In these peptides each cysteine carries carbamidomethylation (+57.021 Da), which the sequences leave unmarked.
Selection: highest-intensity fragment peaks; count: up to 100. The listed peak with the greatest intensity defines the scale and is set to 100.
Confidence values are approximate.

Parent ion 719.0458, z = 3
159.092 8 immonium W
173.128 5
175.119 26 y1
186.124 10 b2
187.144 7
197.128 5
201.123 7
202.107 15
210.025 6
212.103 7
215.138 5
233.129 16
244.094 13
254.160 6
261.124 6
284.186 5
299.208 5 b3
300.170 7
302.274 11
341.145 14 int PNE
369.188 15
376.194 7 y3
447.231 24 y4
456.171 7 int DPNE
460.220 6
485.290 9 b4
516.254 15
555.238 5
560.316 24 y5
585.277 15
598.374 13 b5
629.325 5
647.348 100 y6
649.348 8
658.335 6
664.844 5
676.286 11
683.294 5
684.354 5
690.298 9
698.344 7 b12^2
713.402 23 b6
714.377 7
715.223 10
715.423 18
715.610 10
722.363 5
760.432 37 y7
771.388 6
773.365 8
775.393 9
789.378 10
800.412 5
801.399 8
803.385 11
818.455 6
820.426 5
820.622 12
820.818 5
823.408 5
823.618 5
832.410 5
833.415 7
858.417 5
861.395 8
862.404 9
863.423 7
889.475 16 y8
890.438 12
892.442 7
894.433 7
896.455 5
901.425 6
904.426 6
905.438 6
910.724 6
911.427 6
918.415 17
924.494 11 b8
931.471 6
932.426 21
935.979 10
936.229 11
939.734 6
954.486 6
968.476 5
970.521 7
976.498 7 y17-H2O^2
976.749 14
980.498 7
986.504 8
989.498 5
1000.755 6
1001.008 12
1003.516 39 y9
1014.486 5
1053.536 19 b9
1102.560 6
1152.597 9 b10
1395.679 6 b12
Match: GKIWLDPNEVNEISLANSR 99%
Modifications: none
Formula: C94H151N27O31
Mass error: +4.0 ppm
Matched intensity: 40%
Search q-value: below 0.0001
Source protein: Ribosomal protein L19 (Esi_0024_0173, D8LJA8)
Location: 20-38
Precursor neutral mass: 2154.116 Da
Residues the ladder does not order: G1-K2, P7-N8, N17-S18

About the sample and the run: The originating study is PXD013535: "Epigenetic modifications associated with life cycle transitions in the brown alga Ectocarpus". The sample is from Ectocarpus siliculosus. Digestion of the proteins employed trypsin. Spectra were recorded on Q Exactive HF-X using HCD fragmentation.